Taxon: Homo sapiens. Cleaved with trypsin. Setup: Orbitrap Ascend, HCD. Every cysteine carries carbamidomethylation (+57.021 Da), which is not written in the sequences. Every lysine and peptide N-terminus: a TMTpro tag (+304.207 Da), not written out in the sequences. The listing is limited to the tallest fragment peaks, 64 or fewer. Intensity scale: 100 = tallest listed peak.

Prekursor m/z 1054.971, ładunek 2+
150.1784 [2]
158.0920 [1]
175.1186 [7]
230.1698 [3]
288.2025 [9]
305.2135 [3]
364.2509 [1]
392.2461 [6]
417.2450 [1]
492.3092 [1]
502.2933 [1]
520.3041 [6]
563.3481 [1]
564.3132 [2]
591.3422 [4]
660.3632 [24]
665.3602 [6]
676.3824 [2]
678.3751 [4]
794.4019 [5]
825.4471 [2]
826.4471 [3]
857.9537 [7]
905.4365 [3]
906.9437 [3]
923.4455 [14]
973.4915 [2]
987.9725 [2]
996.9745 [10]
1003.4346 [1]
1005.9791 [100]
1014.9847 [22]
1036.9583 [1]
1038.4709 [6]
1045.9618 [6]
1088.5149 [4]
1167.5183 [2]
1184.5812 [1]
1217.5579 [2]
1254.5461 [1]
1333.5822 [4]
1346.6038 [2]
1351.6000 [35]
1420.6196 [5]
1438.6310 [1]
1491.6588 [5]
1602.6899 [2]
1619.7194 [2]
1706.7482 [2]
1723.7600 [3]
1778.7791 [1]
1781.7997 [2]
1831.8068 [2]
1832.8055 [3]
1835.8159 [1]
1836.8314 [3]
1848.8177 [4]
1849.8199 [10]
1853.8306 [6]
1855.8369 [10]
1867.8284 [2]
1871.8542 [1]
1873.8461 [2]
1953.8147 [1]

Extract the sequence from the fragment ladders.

The precursor's neutral mass is 2107.927 Da, given m/z 1054.971 and charge 2+.

y-ion series, C-terminus onward, starting at 19.018 (water plus a proton):
y1 175.1186: +156.1008 = R
y2 288.2025: +113.0839 = L/I
y3 417.2450: +129.0425 = E
y4 564.3132: +147.0682 = F
y5 665.3602: +101.0470 = T
y6 794.4019: +129.0417 = E
y7 923.4455: +129.0436 = E
y8 1038.4709: +115.0254 = D
y9 1167.5183: +129.0474 = E
y10 1254.5461: +87.0278 = S
y11 1351.6000: +97.0539 = P
Gap between the last y ion and the whole peptide (MH+): 757.33 = residues left unassigned

Reading the b ions from the N-terminus, with a proton (1.007) as the start:
b1 392.2461: +391.2388 = S with the terminal +304.21
b2 520.3041: +128.0580 = Q
b3 591.3422: +71.0381 = A

From b 591.3422, y 1351.6000 and the neutral mass: 167.00 = S(+79.97)

Assigned peptide SQAS(ph)PSEDEETFELR, theoretical mass 2107.927 Da. Note that the steps do not separate L from I.

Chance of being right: 0.99
Explained peaks:
y1-NH3	158.09
y1	175.12
y2	288.20
cleaved tag	305.21
a1	364.25
b1	392.25
y3	417.25
a2	492.31
b2-H2O	502.29
b2	520.30
a3	563.35
y4	564.31
b3	591.34
b4-H3PO4	660.36
y5	665.36
y6	794.40
y7-H2O	905.44
y7	923.45
b7-H3PO4	973.49
parent-H3PO4²⁺	1005.98
y8	1038.47
parent-H2O²⁺	1045.96
b8-H3PO4	1088.51
y9	1167.52
b9-H3PO4	1217.56
y10	1254.55
y11-H2O	1333.58
b10-H3PO4	1346.60
y11	1351.60
y12-H3PO4	1420.62
y13-H3PO4	1491.66
y14-H3PO4	1619.72
b13-H3PO4	1723.76
b14-H3PO4	1836.83